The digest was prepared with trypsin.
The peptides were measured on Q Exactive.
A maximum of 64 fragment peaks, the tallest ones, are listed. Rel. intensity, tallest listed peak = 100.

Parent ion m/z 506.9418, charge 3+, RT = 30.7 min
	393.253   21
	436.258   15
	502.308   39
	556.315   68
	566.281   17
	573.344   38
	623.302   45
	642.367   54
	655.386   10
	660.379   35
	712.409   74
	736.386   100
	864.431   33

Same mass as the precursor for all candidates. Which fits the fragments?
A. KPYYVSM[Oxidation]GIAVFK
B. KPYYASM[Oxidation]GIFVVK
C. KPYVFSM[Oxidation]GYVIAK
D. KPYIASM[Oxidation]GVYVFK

Option D. Matching the b and y ions to the spectrum gives 1 for A, 0 for B, 0 for C and 8 for D.

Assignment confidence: 99%
Marked peaks: 712.409 y6, 556.315 y4, 642.367 b6-H2O, 502.308 b4, 573.344 b5, 660.379 b6, 864.431 b8, 393.253 y3, 655.386 y5